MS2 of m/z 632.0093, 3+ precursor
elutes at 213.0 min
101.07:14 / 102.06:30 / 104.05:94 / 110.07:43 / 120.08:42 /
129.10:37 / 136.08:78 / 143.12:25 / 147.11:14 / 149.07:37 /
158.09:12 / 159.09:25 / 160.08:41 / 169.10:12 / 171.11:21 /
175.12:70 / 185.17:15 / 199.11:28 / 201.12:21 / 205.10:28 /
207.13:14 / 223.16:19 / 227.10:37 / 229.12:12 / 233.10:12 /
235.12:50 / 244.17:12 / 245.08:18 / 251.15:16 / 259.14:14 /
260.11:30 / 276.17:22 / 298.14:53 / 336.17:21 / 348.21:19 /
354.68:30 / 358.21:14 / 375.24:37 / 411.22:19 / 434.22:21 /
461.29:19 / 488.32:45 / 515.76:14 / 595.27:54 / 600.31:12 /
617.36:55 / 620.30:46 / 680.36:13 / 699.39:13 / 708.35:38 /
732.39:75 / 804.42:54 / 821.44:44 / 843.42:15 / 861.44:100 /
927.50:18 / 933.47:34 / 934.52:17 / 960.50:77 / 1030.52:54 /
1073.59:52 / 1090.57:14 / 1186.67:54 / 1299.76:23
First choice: MQTPHILIVEDELVTR
Certainty: almost certain, 99%
Modifications: none
Intensity explained: 67%
Bonds covered: 12 of 15
Order taken from the database: M1-Q2, T3-H5
Peak assignments:
y1 +R	175.12
y2 +T	276.17
y3 +V	375.24
y4 +L	488.32
y5 +E	617.36
y6 +D	732.39
y7 +E	861.44
y8 +V	960.50
y9 +I	1073.59
y10 +L	1186.67
y11 +I	1299.76
b2 +MQ	260.11
b5 +TPH	595.27
b5++	298.14
b6 +I	708.35
b6++	354.68
b7 +L	821.44
b7++	411.22
b8 +I	934.52
y1-NH3	158.09
y2-NH3	259.14
y3-NH3	358.21
y7-H2O	843.42
a6	680.36
TP-CO internal	171.11
TP internal	199.11
VT internal	201.12
PH-CO internal	207.13
HI-CO internal	223.16
VE internal	229.12
PH internal	235.12
ED internal	245.08
HI internal	251.15
TPH internal	336.17
PHI internal	348.21
PHIL internal	461.29
Q immonium	101.07
E immonium	102.06
M immonium	104.05
H immonium	110.07

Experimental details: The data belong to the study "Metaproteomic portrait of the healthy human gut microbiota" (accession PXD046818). Re-analysis of ten public label-free fecal metaproteomics datasets from healthy adults across several countries, aiming to define core and variable gut microbial functions and taxon contributions to metabolic pathways. Results are rank-based or averaged across datasets because preparation and analytical methods differ. Conditions of this sample: organism: human gut metagenome; material: feces; clinical group: healthy. Digested with trypsin. Which instrument and fragmentation? orbitrap and HCD.